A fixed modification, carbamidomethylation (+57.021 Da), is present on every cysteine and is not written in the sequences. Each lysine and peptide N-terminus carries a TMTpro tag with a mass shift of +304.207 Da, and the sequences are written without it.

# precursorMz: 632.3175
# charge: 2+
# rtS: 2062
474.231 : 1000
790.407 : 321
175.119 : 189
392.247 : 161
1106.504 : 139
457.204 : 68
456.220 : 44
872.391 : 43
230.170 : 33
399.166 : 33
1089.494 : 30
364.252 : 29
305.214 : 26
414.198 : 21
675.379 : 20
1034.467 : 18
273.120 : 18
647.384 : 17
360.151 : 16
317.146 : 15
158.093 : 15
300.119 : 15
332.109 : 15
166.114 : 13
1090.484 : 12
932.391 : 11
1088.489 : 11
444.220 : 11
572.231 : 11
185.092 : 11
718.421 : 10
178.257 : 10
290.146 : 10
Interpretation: SPWDPSDR
Certainty: confident, 99%
Also possible: -
Modifications: only the fixed ones | Elemental formula: C49[13C]7H83N13[15N]2O18 | Monoisotopic mass: 1262.6216 Da | Mass error: -0.9 ppm | Explained intensity: 85% | Bonds covered: 5 of 7 | From protein: Natriuretic peptides A (Nppa, P05125) | Protein positions: 99-106 | Neutral mass: 1262.620 Da | Stretches of unproven order: P2-W3, P5-S6
Annotated peaks:
y1 175.12
y2 290.15
y4 474.23
y7 872.39
b1 392.25
b3 675.38
b4 790.41
y1-NH3 158.09
y2-NH3 273.12
y3-NH3 360.15
y4-H2O 456.22
y4-NH3 457.20
y5-NH3 572.23
a1 364.25
a3 647.38
internal-PS 185.09
internal-DPS 300.12
internal-PWD 399.17
cleaved tag 305.21

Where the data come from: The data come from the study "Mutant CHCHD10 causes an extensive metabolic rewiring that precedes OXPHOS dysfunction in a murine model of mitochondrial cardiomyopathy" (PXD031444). The sample derives from Mus musculus. Conditions of this sample: material: heart. The proteins underwent trypsin digestion. Instrument = Orbitrap Fusion Lumos; fragmentation = HCD.